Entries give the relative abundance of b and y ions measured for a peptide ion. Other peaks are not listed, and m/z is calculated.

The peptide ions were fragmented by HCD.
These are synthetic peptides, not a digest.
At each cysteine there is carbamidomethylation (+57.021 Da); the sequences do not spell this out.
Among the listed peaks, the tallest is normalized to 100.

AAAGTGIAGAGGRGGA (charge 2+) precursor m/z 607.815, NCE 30
BEGIN PEAKS
• mz:143.081 ab:13 b2
• mz:214.119 ab:6 b3
• mz:271.140 ab:6 b4
• mz:372.188 ab:5 b5
• mz:417.220 ab:4 y5
• mz:422.225 ab:1 y11++
• mz:429.209 ab:8 b6
• mz:472.749 ab:2 y12++
• mz:474.242 ab:21 y6
• mz:501.260 ab:3 y13++
• mz:506.270 ab:3 b13++
• mz:536.778 ab:5 y14++
• mz:542.293 ab:8 b7
• mz:545.279 ab:11 y7
• mz:563.292 ab:3 b15++
• mz:572.297 ab:1 y15++
• mz:602.300 ab:70 y8
• mz:613.330 ab:3 b8
• mz:673.338 ab:100 y9
• mz:786.422 ab:15 y10
• mz:843.443 ab:40 y11
• mz:944.491 ab:9 y12
• mz:1001.512 ab:12 y13
• mz:1072.549 ab:6 y14
END PEAKS

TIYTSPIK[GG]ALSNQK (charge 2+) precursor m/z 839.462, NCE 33
BEGIN PEAKS
• mz:147.113 ab:7 y1
• mz:215.139 ab:71 b2
• mz:275.171 ab:6 y2
• mz:378.202 ab:20 b3
• mz:389.214 ab:10 y3
• mz:476.246 ab:30 y4
• mz:479.250 ab:7 b4
• mz:556.825 ab:46 y9++
• mz:589.330 ab:21 y5
• mz:600.341 ab:22 y10++
• mz:650.865 ab:4 y11++
• mz:660.367 ab:36 y6
• mz:732.396 ab:12 y12++
• mz:902.505 ab:35 y7
• mz:1015.589 ab:8 y8
• mz:1112.642 ab:100 y9
• mz:1199.674 ab:46 y10
• mz:1300.722 ab:31 y11
• mz:1463.785 ab:23 y12
END PEAKS

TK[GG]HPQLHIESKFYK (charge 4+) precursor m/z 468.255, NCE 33
BEGIN PEAKS
• mz:147.113 ab:33 y1
• mz:241.130 ab:3 b3++
• mz:293.173 ab:4 y4++
• mz:310.176 ab:25 y2
• mz:336.689 ab:14 y5++
• mz:344.193 ab:7 b2
• mz:410.227 ab:5 b6++
• mz:457.245 ab:27 y3
• mz:463.922 ab:49 y11+++
• mz:478.757 ab:12 b7++
• mz:481.252 ab:12 b3
• mz:509.609 ab:30 y12+++
• mz:526.282 ab:23 y8++
• mz:575.302 ab:5 b13+++
• mz:582.824 ab:11 y9++
• mz:599.820 ab:4 b9++
• mz:646.854 ab:12 y10++
• mz:672.372 ab:30 y5
• mz:695.380 ab:100 y11++
• mz:763.909 ab:32 y12++
• mz:801.414 ab:43 y6
• mz:819.447 ab:7 b6
• mz:914.498 ab:44 y7
• mz:1051.557 ab:9 y8
• mz:1164.641 ab:5 y9
END PEAKS

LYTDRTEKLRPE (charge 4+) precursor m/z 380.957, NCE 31
BEGIN PEAKS
• mz:148.060 ab:4 y1
• mz:245.113 ab:8 y2
• mz:277.155 ab:2 b2
• mz:321.700 ab:1 y5++
• mz:343.533 ab:4 y8+++
• mz:381.875 ab:2 y9+++
• mz:401.214 ab:10 y3
• mz:415.558 ab:21 y10+++
• mz:469.912 ab:26 y11+++
• mz:514.298 ab:28 y4
• mz:514.796 ab:19 y8++
• mz:572.309 ab:42 y9++
• mz:622.833 ab:100 y10++
• mz:642.393 ab:9 y5
• mz:771.436 ab:2 y6
• mz:872.484 ab:2 y7
END PEAKS